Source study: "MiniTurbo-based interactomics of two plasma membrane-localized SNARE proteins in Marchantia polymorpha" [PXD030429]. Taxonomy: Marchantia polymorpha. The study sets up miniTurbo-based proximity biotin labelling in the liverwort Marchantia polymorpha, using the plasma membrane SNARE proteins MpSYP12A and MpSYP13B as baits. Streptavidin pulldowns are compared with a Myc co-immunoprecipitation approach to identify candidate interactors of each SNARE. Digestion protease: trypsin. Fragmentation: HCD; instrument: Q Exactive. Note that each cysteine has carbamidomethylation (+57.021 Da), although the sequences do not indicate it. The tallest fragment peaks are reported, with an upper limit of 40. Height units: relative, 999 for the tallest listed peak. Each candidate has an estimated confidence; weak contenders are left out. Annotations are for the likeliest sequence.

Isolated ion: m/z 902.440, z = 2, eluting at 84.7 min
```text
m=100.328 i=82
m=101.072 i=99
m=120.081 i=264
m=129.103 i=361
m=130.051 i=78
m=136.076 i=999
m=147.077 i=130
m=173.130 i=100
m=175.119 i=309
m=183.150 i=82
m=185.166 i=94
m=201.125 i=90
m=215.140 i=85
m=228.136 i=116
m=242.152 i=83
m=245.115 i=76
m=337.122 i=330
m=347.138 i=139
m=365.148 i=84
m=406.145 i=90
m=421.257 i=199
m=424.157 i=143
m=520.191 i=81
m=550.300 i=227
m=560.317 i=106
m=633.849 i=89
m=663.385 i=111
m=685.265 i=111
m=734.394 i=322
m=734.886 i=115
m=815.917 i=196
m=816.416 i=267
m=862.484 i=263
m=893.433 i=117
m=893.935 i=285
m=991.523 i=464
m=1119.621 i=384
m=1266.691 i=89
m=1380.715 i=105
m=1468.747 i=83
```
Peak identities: 101.072 Imm-Q; 120.081 Imm-F; 136.076 Imm-Y; 175.119 y1; 337.122 b2; 347.138 int YSN-18; 365.148 int YSN; 406.145 b3-18; 421.257 y3; 424.157 b3; 520.191 b4-18; 550.300 y4; 560.317 y9^2; 633.849 y10^2; 663.385 y5; 685.265 b5; 734.394 y12^2; 815.917 y13^2; 816.416 y13^2 isotope; 862.484 y7; 893.433 precursor-18^2; 893.935 precursor-17^2; 991.523 y8; 1119.621 y9; 1266.691 y10; 1380.715 y11
What it could be:
* [+42.0106]-MYSNFKEQAIEFVR - 99%
Modified residues: acetylation on the N-terminus; Calculated mass: 1802.8662 Da; Source protein: Vesicle-fusing ATPase (MARPO_0064s0038, A0A2R6WR71); Measured neutral mass: 1802.865 Da; Residues whose order the peaks leave open: Q8-A9, F12-V13